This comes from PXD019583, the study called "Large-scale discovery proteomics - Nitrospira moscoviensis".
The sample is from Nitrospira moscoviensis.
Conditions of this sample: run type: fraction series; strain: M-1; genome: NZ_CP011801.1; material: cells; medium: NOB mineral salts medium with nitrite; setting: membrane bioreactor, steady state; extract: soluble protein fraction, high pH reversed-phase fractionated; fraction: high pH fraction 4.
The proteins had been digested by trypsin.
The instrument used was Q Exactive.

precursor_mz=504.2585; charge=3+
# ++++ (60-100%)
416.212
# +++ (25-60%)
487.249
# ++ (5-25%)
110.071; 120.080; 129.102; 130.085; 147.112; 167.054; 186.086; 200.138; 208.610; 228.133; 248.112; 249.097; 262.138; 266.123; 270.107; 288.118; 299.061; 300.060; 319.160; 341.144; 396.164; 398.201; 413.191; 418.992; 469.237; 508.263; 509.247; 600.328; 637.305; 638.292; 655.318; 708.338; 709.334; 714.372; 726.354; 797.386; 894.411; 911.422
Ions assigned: 147.112 = y1 +K | 262.138 = y2 +D | 319.160 = y3 +G | 416.212 = y4 +P | 208.610 = y4^2 | 487.249 = y5 +A | 600.328 = y6 +L | 714.372 = y7 +N | 266.123 = b2 +QH | 413.191 = b3 +F | 655.318 = b5 +LE | 726.354 = b6 +A | 797.386 = b7 +A | 129.102 = y1-H2O | 130.085 = y1-NH3 | 398.201 = y4-H2O | 469.237 = y5-H2O | 248.112 = b2-H2O | 249.097 = b2-NH3 | 396.164 = b3-NH3 | 508.263 = b4-H2O | 509.247 = b4-NH3 | 637.305 = b5-H2O | 638.292 = b5-NH3 | 708.338 = b6-H2O | 894.411 = b8-NH3 | 186.086 = AN internal | 200.138 = NL-CO internal | 228.133 = NL internal | 270.107 = PGD internal | 341.144 = APGD internal | 110.071 = H immonium | 120.080 = F immonium
Sequence: QHFLEAANLAPGDK
Probability: 99%
Other candidates: nothing close
Mods: none
Chemical formula: C67H103N19O21
Calculated monoisotopic mass: 1509.7576 Da
Bond coverage: 11 of 13
Protein match: Uncharacterized protein (NITMOv2_1456, A0A0K2GAA6)
Precursor neutral mass: 1509.754 Da
Order not fixed by the main ion series: Q1-H2, L4-E5